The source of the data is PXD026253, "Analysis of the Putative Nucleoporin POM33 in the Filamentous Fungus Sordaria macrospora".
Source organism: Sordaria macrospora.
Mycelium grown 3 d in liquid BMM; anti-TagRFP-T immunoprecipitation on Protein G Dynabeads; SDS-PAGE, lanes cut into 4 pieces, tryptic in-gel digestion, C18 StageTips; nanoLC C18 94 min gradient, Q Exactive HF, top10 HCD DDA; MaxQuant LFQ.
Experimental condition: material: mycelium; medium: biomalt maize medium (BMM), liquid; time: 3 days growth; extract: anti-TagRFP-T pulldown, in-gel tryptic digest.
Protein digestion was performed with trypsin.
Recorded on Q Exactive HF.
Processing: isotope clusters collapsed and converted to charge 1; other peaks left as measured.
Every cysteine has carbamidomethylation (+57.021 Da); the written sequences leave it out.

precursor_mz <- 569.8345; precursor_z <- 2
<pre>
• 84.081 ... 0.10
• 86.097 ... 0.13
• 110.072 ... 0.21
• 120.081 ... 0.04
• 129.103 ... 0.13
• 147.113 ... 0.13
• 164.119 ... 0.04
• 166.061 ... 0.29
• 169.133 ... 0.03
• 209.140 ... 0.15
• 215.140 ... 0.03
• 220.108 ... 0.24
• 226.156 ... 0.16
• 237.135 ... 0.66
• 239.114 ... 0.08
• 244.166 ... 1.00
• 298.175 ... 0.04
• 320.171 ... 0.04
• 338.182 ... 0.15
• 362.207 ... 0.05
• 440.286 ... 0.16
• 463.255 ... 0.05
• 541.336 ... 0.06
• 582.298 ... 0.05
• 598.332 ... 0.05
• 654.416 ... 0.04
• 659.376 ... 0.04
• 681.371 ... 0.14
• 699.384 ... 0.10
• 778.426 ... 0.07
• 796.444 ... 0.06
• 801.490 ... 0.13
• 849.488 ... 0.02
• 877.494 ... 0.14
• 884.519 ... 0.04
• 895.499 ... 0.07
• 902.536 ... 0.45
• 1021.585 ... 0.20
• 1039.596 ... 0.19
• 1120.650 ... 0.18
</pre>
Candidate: VHTFLTPVPK (0.99)
Modifications: none
Theoretical neutral mass: 1137.6546 Da
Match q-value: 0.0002
From protein: AMP-dependent synthetase/ligase domain-containing protein (SMACR_01764, A0A8S9A0U6)
Protein positions: 2-11
Neutral mass: 1137.654 Da
Order taken from the database: none
Ion assignments:
84.081 imm. K-17
86.097 imm. L/I
110.072 imm. H
120.081 imm. F
129.103 y1-18
147.113 y1
209.140 a2
215.140 int LT
226.156 y2-18
237.135 b2
239.114 int HT
244.166 y2
298.175 int TPV
320.171 b3-18
338.182 b3
362.207 int TFL
440.286 y4
463.255 int TFLT
541.336 y5
598.332 b5
654.416 y6
681.371 b6-18
699.384 b6
778.426 b7-18
796.444 b7
801.490 y7
877.494 b8-18
884.519 y8-18
895.499 b8
902.536 y8
1021.585 y9-18
1039.596 y9